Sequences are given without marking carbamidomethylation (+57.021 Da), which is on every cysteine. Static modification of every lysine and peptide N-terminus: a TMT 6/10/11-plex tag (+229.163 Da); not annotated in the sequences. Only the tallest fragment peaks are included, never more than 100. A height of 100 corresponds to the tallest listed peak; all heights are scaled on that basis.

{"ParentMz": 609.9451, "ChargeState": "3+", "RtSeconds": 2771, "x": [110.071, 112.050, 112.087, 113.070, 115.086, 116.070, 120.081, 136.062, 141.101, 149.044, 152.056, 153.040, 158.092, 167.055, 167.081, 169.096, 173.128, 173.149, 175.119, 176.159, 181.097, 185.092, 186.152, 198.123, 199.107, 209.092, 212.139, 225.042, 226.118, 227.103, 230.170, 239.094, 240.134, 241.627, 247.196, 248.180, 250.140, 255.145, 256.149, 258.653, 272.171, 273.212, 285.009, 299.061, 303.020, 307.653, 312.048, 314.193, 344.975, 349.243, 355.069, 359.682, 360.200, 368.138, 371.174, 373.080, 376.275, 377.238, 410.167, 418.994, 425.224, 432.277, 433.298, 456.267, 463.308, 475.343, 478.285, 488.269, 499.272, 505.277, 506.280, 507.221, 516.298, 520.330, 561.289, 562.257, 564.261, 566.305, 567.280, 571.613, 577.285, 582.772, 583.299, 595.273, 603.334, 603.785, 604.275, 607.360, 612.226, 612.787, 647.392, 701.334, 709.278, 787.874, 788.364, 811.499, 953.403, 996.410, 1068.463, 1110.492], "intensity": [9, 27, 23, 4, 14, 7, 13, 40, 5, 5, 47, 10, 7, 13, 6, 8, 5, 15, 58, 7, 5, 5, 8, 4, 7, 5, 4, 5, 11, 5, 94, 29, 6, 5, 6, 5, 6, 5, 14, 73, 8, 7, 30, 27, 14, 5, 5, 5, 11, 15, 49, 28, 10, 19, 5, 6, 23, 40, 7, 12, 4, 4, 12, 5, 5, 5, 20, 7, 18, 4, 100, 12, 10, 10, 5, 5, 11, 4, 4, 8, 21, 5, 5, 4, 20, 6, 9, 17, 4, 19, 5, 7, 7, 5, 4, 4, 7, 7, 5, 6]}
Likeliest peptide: FEPPQS(ph)DSDGQRR
Est. probability: 98%
Chemical formula: C70[13C]4H116N22[15N]O29P | Calculated mass: 1826.8151 Da | Error: -0.9 ppm | Explained intensity: 44% | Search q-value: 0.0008 | Protein match: U2 snRNP-associated SURP motif-containing protein (U2SURP, O15042) | Precursor neutral mass: 1826.813 Da | Residues the ladder does not order: P4-D7, S8-D9, G10-R12
Identified fragments: 112.087 imm R-NH3, 120.081 imm F, 158.092 y1-NH3, 175.119 y1, 230.170 tag ion, 250.140 y4-NH3^2+, 258.653 y4^2+, 307.653 y5-NH3^2+, 314.193 y2-NH3, 349.243 a1, 359.682 y6^2+, 377.238 b1, 478.285 a2, 488.269 b2-H2O, 499.272 y4-NH3, 506.280 b2, 516.298 y4, 564.261 y10-H3PO4^2+, 577.285 prec-H3PO4^3+, 603.334 b3, 604.275 prec-NH3^3+, 612.787 y11-H3PO4^2+, 701.334 y6-NH3

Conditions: The sample originates from Homo sapiens. Protease for the digest: trypsin. What were the spectra measured on? Q Exactive.